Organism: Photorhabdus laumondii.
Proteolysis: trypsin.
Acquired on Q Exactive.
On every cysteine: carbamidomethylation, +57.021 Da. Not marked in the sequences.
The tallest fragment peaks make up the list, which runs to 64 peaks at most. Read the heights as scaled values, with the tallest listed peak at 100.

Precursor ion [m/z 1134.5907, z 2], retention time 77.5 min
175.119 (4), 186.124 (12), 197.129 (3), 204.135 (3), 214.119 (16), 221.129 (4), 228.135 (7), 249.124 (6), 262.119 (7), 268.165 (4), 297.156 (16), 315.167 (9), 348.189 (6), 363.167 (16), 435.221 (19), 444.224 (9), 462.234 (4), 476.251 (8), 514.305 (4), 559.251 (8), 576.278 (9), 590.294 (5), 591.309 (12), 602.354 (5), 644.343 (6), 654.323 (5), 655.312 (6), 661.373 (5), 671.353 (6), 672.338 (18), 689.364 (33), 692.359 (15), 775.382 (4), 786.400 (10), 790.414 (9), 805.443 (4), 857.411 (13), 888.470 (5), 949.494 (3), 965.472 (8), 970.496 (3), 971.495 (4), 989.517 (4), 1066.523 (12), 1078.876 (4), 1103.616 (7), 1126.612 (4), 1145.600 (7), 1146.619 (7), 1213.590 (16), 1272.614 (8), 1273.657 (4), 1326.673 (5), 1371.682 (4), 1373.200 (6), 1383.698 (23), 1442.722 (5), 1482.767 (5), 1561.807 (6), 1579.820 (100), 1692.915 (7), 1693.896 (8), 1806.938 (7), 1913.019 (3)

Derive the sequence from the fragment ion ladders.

The precursor at m/z 1134.5907 with charge 2+ has a neutral mass of 2267.167 Da.

Beginning at water plus a proton (19.018), read the y ions from the C-terminus:
y2 204.135: +185.117 = perhaps G + K (order unknown)
y4 348.189: +144.054 = perhaps G + S (order unknown)
y5 435.221: +87.032 = S
y 591.309: +156.088 = perhaps R, or G + V (order unknown)
y 692.359: +101.050 = T
y 805.443: +113.084 = L/I
y 965.472: +160.029 = C(+57.02)
y 1066.523: +101.051 = T
y 1213.590: +147.067 = F
y 1326.673: +113.083 = L/I
y 1383.698: +57.025 = G
y 1482.767: +99.069 = V
y 1579.820: +97.053 = P
y 1692.915: +113.095 = L/I
y 1806.938: +114.023 = N
Step from the last y ion to MH+: 461.24 = a gap, not read here

Beginning at a proton (1.007), read the b ions from the N-terminus:
b2 214.119: +213.112 = perhaps G + R, or N + V (order unknown)
b3 315.167: +101.048 = T
b4 462.234: +147.067 = F
b5 576.278: +114.044 = N
b6 689.364: +113.086 = L/I

Result: [gap 213.112]TFNLPVGLFTCLT[gap 156.088]S[gap 144.054][gap 185.117], incomplete where a mass is shown. L = Leu or Ile.

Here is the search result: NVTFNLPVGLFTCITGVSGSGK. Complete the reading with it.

213.112 Da is NV, whose residues add up to 213.111.
156.088 Da is GV, whose residues add up to 156.090.
144.054 Da is GS, whose residues add up to 144.053.
185.117 Da is GK, whose residues add up to 185.116.
Calculated mass 2267.162 Da; observed 2267.167 Da.

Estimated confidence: 0.99
Fragment annotation:
y16 1579.820
b6 689.364
y14 1383.698
y5 435.221
b6-NH3 672.338
y12 1213.590
internal-TFN 363.167
b3-H2O 297.156
b2 214.119
y8 692.359
a2 186.124
y7 591.309
y11 1066.523
b5 576.278
b4-H2O 444.224
y16++ 790.414
b3 315.167
y17 isotope 1693.896
y10 965.472
internal-TFNL 476.251
b5-NH3 559.251
y17 1692.915
y18 1806.938
internal-FN 262.119
internal-NL 228.135
y16-H2O 1561.807
b6-H2O 671.353
y4 348.189
internal-TF 249.124
y15 1482.767
y13 1326.673
a6 661.373
y9 805.443
b4 462.234
internal-PVGLF 514.305
internal-TF-CO 221.129
internal-PV 197.129
y2 204.135